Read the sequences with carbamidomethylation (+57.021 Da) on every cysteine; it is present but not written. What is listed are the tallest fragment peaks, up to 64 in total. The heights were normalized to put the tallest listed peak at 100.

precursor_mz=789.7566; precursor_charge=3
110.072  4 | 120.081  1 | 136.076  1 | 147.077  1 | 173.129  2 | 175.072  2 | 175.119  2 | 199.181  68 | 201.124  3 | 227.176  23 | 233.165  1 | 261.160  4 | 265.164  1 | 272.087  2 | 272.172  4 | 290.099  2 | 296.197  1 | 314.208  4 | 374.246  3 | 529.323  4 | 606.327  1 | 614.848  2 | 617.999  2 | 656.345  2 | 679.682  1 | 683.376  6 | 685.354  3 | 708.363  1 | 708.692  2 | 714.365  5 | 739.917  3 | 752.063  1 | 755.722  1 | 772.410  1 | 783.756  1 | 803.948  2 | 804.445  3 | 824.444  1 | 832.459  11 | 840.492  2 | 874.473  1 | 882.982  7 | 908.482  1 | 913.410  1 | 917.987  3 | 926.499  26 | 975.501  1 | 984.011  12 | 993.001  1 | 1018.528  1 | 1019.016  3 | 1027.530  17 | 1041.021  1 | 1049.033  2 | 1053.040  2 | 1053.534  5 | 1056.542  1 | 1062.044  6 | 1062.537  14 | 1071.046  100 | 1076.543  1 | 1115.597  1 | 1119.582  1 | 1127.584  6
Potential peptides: {"IISSDSTGQLHLLMVNETRPR": 0.99}
PTMs: none
Formula: C100H171N31O33S
Theoretical neutral mass: 2366.2376 Da
Error: +4.4 ppm
Intensity explained: 90%
Cleavages seen: 16 of 20
Source protein: Diphthine methyltransferase (DPH7, Q9BTV6)
Residues: 164-184
Stretches of unproven order: L10-H11, M14-V15, N16-E17, T18-R19
Explained peaks:
* 110.07 = immonium H
* 147.08 = internal SS-CO
* 173.13 = internal IS-CO
* 175.07 = internal SS
* 175.12 = y1
* 199.18 = a2
* 201.12 = internal IS
* 227.18 = b2
* 265.16 = y4++
* 272.09 = internal SSD-H2O
* 272.17 = y2
* 290.10 = internal SSD
* 296.20 = b3-H2O
* 314.21 = b3
* 529.32 = y4
* 606.33 = y10-NH3++
* 614.85 = y10++
* 683.38 = b13++
* 685.35 = y18+++
* 714.37 = y19+++
* 739.92 = y12++
* 752.06 = y20+++
* 772.41 = y6
* 783.76 = p-H2O+++
* 803.95 = y13++
* 804.45 = y13++ isotope
* 832.46 = y14++
* 874.47 = y15-NH3++
* 882.98 = y15++
* 917.99 = y16-NH3++
* 926.50 = y16++
* 975.50 = y17-NH3++
* 984.01 = y17++
* 1018.53 = y18-H2O++
* 1019.02 = y18-NH3++
* 1027.53 = y18++
* 1062.04 = y19-H2O++
* 1062.54 = y19-NH3++
* 1071.05 = y19++
* 1115.60 = y9
* 1127.58 = y20++

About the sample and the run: The specimen is from Homo sapiens. The proteins underwent trypsin digestion. Fragmentation type: HCD.